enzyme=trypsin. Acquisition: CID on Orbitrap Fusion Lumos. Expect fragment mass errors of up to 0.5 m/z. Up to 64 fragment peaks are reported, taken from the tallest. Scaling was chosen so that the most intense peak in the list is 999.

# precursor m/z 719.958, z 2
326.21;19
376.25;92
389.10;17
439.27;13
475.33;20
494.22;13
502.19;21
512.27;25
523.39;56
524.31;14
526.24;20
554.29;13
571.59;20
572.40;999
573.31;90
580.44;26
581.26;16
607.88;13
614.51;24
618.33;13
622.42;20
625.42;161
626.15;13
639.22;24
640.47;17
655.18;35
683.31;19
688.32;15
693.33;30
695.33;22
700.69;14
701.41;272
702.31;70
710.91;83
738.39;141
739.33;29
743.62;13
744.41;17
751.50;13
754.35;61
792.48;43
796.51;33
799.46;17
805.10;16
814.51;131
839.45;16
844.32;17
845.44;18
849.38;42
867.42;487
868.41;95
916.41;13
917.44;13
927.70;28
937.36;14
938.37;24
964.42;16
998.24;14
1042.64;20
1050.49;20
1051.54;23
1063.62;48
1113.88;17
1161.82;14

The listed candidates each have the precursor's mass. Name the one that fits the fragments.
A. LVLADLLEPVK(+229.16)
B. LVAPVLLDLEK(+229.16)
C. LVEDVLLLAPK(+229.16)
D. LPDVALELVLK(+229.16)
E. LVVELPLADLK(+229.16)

Answer: A
Match counts for b and y ions: 15 for A, 3 for B, 2 for C, 7 for D and 4 for E.

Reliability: 99%
Peak annotations:
572.40,y3
867.42,b8
701.41,y4
625.42,b6
738.39,b7
814.51,y5
868.41,b8 iso1
376.25,y1
573.31,y3 iso1
710.91,precursor-H2O²⁺
702.31,y4 iso1
1063.62,b10
796.51,y5-H2O
739.33,b7 iso1
927.70,y6
512.27,b5
1042.64,y7
475.33,y2